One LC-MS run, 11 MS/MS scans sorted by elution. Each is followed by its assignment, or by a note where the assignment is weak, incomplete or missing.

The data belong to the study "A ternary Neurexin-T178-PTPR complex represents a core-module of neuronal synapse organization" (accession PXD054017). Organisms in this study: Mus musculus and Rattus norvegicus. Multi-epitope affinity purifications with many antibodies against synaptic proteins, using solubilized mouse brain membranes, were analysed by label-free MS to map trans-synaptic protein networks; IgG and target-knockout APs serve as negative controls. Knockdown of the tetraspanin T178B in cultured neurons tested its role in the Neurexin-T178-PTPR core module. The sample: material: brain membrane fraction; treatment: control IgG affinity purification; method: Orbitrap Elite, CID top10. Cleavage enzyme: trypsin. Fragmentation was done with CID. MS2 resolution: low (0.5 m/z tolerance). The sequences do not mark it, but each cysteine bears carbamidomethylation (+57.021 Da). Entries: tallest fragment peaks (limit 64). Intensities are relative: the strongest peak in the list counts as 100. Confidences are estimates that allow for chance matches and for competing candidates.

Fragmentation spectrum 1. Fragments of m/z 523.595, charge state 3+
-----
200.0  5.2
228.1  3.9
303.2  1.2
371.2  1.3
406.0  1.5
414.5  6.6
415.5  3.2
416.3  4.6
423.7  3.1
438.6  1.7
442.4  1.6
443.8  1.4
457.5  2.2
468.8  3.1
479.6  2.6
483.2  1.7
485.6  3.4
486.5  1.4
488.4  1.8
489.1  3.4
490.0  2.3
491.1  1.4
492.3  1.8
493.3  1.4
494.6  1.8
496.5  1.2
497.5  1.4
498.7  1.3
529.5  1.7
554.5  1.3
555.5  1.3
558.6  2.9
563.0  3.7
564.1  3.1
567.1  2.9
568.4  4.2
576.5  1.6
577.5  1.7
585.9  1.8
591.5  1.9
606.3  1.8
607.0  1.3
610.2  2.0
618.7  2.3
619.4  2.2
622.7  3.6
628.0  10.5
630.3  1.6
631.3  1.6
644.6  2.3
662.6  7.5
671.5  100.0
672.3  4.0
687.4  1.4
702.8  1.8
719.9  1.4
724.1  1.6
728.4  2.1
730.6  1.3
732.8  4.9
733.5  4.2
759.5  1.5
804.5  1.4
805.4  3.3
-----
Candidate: NLSEEEHNSIIQR [0.99]
Labelled peaks:
m/z 671.5: y11^2
m/z 628.0: y10^2
m/z 200.0: a2
m/z 416.3: y3
m/z 228.1: b2

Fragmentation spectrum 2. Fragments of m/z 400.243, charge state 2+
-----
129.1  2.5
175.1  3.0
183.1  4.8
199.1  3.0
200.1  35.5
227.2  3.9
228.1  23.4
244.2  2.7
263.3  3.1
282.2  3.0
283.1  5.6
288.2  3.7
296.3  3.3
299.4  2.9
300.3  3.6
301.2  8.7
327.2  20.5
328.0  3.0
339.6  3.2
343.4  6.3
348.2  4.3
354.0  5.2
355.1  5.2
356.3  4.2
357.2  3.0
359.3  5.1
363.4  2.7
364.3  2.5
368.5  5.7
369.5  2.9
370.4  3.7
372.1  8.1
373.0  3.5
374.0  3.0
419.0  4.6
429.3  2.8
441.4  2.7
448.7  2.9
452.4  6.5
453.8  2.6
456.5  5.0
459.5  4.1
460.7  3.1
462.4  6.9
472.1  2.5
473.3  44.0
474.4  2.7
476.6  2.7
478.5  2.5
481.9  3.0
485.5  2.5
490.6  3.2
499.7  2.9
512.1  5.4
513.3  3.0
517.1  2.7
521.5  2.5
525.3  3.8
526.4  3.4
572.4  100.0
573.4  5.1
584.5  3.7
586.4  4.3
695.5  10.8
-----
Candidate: NLVNALR [0.99]
Labelled peaks:
m/z 572.4: y5
m/z 473.3: y4
m/z 200.1: a2
m/z 228.1: b2
m/z 327.2: b3
m/z 359.3: y3
m/z 573.4: y5 13C
m/z 288.2: y2
m/z 175.1: y1
m/z 474.4: y4 13C

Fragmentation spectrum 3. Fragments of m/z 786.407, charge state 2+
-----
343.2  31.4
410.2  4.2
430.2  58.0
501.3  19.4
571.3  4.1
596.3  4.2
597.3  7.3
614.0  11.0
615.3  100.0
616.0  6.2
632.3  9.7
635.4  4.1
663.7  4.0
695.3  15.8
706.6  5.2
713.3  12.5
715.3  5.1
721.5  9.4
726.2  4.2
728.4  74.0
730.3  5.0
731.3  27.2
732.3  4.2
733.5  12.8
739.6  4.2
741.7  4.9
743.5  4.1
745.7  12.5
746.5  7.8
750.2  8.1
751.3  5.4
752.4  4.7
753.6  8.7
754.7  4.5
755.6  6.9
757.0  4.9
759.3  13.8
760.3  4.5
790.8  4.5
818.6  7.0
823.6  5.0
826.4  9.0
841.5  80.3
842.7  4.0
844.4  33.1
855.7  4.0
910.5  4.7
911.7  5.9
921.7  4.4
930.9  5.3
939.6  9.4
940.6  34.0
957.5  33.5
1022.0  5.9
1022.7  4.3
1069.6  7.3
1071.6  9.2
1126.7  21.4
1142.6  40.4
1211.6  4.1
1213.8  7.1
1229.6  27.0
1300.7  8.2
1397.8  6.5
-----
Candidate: AAESSGEVLINASPAR [0.99]
Labelled peaks:
m/z 615.3: y6
m/z 841.5: y8
m/z 728.4: y7
m/z 430.2: y4
m/z 1142.6: b12
m/z 940.6: y9
m/z 957.5: b10
m/z 844.4: b9
m/z 343.2: y3
m/z 731.3: b8
m/z 1229.6: b13
m/z 1126.7: y11
m/z 501.3: y5
m/z 713.3: b8-H2O
m/z 632.3: b7
m/z 939.6: b10-H2O
m/z 1071.6: b11
m/z 826.4: b9-H2O
m/z 1300.7: y13
m/z 1069.6: y10
m/z 597.3: y6-H2O
m/z 1213.8: y12
m/z 1397.8: b15
m/z 715.3: y14^2
m/z 823.6: y8-H2O
m/z 732.3: b8 13C
m/z 1211.6: b13-H2O
m/z 842.7: y8 13C

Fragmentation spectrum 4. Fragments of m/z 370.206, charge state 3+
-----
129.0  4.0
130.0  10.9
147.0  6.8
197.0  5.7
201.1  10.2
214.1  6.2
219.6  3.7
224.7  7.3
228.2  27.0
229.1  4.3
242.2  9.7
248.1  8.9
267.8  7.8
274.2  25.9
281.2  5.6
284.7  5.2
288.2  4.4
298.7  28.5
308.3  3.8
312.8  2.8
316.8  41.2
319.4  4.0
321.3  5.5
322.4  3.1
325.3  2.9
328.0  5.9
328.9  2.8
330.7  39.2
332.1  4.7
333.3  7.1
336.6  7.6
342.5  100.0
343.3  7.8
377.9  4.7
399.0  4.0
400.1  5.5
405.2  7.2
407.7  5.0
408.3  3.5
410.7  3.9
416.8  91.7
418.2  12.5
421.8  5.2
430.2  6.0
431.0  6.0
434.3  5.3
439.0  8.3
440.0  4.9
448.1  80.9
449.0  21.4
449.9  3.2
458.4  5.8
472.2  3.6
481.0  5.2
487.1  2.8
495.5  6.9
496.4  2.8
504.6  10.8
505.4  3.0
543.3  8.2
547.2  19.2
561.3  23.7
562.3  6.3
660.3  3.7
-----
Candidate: GRWM(ox)LSLTK at M+1 [0.80]
Labelled peaks:
m/z 448.1: y4 or y7^2
m/z 330.7: b5^2
m/z 274.2: b4^2
m/z 561.3: y5
m/z 547.2: b4
m/z 130.0: y1-NH3
m/z 201.1: b3^2
m/z 248.1: y2
m/z 543.3: y5-H2O
m/z 147.0: y1
m/z 562.3: y5 13C
m/z 214.1: b2
m/z 400.1: b3
m/z 660.3: b5

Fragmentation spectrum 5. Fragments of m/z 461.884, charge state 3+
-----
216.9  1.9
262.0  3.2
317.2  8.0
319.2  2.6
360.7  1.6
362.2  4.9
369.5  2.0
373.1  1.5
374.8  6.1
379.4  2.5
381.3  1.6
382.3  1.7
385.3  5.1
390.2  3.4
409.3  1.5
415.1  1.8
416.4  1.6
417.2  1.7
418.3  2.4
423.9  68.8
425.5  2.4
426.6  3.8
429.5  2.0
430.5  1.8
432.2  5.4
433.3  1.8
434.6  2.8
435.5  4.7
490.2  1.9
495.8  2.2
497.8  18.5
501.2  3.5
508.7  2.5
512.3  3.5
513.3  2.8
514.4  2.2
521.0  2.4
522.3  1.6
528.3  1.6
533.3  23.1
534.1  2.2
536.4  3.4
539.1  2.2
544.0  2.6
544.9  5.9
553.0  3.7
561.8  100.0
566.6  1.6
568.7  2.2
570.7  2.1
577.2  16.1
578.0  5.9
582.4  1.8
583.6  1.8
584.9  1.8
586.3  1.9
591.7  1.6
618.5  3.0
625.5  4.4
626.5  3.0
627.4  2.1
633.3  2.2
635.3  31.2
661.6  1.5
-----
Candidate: GGFGAMDDPFKNK [0.99]
Labelled peaks:
m/z 561.8: y10^2
m/z 635.3: y11^2
m/z 533.3: y9^2
m/z 497.8: y8^2
m/z 317.2: y5^2
m/z 390.2: b5
m/z 536.4: y4
m/z 319.2: b4

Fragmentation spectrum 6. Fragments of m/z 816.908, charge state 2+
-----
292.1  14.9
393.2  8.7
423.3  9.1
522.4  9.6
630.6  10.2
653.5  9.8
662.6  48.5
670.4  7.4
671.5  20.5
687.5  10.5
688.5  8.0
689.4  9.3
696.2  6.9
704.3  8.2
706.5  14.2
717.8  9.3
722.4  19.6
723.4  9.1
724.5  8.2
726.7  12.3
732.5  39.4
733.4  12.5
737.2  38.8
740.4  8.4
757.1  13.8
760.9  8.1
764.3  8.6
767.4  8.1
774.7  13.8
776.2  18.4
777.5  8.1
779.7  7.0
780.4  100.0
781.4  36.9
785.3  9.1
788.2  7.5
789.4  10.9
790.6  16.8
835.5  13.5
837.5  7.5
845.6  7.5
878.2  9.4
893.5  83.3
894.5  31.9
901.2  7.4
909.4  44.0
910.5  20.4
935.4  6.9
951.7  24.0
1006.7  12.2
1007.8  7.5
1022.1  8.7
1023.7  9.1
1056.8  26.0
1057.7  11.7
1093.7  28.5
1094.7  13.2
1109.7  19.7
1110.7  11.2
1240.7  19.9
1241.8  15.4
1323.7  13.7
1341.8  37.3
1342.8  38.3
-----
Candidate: YQTM(ox)SILPMELYK [0.99]
Labelled peaks:
m/z 780.4: y6
m/z 893.5: y7
m/z 1342.8: y11 13C
m/z 1341.8: y11
m/z 781.4: y6 13C
m/z 894.5: y7 13C
m/z 1093.7: y9
m/z 671.5: y11^2
m/z 1240.7: y10
m/z 722.4: b6-H2O
m/z 1241.8: y10 13C
m/z 292.1: b2
m/z 1323.7: b11
m/z 835.5: b7-H2O
m/z 1094.7: y9 13C
m/z 1006.7: y8
m/z 423.3: y3
m/z 723.4: b6-H2O 13C
m/z 393.2: b3
m/z 740.4: b6
m/z 1007.8: y8 13C

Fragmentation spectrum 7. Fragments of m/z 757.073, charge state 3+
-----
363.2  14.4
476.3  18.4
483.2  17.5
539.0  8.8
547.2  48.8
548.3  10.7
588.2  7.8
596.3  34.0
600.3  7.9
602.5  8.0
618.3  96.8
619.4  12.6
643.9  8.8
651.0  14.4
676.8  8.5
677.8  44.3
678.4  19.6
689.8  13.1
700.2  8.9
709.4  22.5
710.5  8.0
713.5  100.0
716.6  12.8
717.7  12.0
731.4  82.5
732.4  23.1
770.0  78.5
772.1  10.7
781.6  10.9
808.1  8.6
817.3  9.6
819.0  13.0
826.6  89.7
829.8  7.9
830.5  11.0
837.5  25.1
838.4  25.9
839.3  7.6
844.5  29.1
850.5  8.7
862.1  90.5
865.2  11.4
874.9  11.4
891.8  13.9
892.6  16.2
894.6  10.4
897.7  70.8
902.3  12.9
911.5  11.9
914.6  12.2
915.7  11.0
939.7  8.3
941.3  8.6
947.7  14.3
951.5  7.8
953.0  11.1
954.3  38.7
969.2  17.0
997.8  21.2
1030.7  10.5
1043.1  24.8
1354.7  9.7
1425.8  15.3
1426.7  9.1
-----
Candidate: (pyro)-QLEEILEMKQEALLAAISEK [0.99]
Labelled peaks:
m/z 713.5: b12^2
m/z 618.3: y6
m/z 862.1: b15^2
m/z 826.6: b14^2
m/z 731.4: y7
m/z 770.0: b13^2
m/z 897.7: b16^2
m/z 547.2: y5
m/z 677.8: b11^2
m/z 954.3: b17^2
m/z 596.3: b5
m/z 844.5: y8
m/z 838.4: b7
m/z 837.5: y15^2
m/z 732.4: y7 13C
m/z 709.4: b6
m/z 997.8: b18^2
m/z 476.3: y4
m/z 483.2: b4
m/z 1425.8: b12
m/z 651.0: y12^2
m/z 363.2: y3
m/z 716.6: y13^2
m/z 619.4: y6 13C
m/z 772.1: y14-H2O^2
m/z 548.3: y5 13C
m/z 1354.7: b11
m/z 1426.7: b12 13C
m/z 710.5: b6 13C
m/z 600.3: y6-H2O
m/z 951.5: b8-H2O
m/z 839.3: b7 13C

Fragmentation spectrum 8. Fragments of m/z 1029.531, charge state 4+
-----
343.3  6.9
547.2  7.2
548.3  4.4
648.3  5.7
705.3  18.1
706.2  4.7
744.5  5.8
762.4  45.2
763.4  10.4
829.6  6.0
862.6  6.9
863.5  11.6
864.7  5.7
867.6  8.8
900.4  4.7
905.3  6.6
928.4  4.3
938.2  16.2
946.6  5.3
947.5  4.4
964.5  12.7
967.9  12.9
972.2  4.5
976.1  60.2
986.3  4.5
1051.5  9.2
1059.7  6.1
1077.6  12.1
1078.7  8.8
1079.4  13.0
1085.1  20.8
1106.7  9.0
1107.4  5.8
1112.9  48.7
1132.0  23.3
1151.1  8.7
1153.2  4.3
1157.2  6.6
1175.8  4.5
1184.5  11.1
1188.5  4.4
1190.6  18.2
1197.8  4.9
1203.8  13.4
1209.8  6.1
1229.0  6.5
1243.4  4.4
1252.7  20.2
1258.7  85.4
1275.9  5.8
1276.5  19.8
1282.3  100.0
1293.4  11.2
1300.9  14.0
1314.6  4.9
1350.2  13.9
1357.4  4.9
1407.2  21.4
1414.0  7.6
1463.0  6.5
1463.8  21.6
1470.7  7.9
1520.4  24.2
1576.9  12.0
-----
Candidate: IVPDEIEEIKETLIDWCDEKELNLILTTGGTGFAPR [0.90]
Labelled peaks:
m/z 1282.3: b34^3
m/z 1258.7: b33^3
m/z 976.1: b24^3
m/z 762.4: y8
m/z 1085.1: b27^3
m/z 1190.6: y12
m/z 705.3: y7
m/z 938.2: b23^3
m/z 964.5: y10
m/z 1077.6: y11
m/z 863.5: y9
m/z 1293.4: b21^2
m/z 763.4: y8 13C
m/z 1051.5: b26^3
m/z 1078.7: y11 13C
m/z 547.2: y5
m/z 343.3: y3
m/z 1059.7: y11-H2O
m/z 1107.4: y29^3
m/z 744.5: y8-H2O
m/z 864.7: y9 13C
m/z 946.6: y10-H2O
m/z 706.2: y7 13C

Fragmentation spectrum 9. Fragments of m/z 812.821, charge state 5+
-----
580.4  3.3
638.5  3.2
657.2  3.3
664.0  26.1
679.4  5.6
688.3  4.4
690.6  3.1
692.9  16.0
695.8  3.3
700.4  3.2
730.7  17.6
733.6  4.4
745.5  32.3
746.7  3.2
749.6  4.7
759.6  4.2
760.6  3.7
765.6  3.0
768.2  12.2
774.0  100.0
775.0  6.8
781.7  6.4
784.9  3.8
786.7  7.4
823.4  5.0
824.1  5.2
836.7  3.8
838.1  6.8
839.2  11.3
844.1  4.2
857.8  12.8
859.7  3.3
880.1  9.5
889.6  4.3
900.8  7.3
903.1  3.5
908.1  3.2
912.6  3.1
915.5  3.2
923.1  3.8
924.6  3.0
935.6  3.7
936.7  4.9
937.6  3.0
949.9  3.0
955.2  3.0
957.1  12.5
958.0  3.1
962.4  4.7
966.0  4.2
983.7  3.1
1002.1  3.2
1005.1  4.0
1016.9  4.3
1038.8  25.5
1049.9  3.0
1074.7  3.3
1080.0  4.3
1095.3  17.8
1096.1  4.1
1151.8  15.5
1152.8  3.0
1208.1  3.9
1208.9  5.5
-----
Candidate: KDPYGKPVDLWACGVILYILLVGYPPFWDEDQHR [0.90]
Labelled peaks:
m/z 774.0: y12^2
m/z 745.5: y11^2
m/z 664.0: y10^2
m/z 1038.8: b18^2
m/z 1095.3: b19^2
m/z 730.7: b19^3
m/z 692.9: b18^3
m/z 1151.8: b20^2
m/z 957.1: b17^2
m/z 768.2: b20^3 or b7-H2O
m/z 839.2: b22^3
m/z 880.1: y14^2

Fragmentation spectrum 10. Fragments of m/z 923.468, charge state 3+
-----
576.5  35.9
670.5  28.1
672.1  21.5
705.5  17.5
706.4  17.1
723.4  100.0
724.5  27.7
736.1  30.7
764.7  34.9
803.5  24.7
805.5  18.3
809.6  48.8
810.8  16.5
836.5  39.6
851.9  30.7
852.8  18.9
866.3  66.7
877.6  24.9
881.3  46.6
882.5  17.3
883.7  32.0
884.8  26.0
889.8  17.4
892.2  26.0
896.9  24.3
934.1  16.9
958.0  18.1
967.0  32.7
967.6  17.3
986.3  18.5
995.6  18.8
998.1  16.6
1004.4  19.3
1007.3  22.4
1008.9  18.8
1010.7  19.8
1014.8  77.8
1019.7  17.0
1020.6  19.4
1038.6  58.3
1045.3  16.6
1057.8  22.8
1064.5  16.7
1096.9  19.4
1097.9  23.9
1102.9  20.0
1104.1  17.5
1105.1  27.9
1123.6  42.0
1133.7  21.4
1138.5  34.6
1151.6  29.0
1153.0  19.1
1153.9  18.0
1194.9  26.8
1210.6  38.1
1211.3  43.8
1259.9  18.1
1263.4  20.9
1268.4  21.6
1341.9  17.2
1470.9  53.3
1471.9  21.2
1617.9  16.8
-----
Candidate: LGDSPSPQVLEFAEFIDSLFNLDSK [0.90]
Labelled peaks:
m/z 723.4: y6
m/z 1014.8: b19-H2O^2
m/z 866.3: b16^2
m/z 1038.6: y9
m/z 1470.9: b14
m/z 809.6: b15^2
m/z 1123.6: b11
m/z 836.5: y7
m/z 1210.6: b22^2
m/z 576.5: y5 or y10^2
m/z 967.0: b18^2
m/z 736.1: b14^2
m/z 1151.6: y10
m/z 724.5: y6 13C
m/z 1268.4: b23^2
m/z 1471.9: b14 13C
m/z 958.0: b18-H2O^2
m/z 705.5: y12-H2O^2 or y6-H2O
m/z 1341.9: b13
m/z 1617.9: b15

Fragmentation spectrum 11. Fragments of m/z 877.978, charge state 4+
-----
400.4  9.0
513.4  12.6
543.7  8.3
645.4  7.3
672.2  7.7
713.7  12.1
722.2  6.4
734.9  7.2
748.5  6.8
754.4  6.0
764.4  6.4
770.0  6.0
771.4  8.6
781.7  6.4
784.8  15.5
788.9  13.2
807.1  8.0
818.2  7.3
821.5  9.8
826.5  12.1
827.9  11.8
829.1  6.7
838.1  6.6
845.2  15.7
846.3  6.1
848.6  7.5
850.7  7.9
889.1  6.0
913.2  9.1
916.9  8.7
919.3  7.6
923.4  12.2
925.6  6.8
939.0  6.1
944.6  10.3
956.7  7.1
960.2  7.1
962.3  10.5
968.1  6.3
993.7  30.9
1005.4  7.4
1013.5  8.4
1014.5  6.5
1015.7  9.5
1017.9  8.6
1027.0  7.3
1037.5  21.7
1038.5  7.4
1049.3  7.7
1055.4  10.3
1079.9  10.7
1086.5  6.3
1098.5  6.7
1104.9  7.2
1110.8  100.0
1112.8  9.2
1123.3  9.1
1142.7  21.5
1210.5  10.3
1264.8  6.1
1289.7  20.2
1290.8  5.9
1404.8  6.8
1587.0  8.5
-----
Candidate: NPTMVEVLEEFPSIQMPATLLLTQLSLLQPR [0.90]
Labelled peaks:
m/z 1110.8: y20^2
m/z 1142.7: b10
m/z 1289.7: b11
m/z 513.4: y4
m/z 923.4: b16^2
m/z 826.5: y7
m/z 713.7: y6
m/z 962.3: y17^2
m/z 400.4: y3
m/z 771.4: b7
m/z 1587.0: b14
m/z 1013.5: b9
m/z 1049.3: b19-H2O^2
m/z 748.5: y13^2
m/z 1014.5: b9 13C
m/z 754.4: b7-NH3
m/z 889.1: y16-H2O^2
m/z 1290.8: b11 13C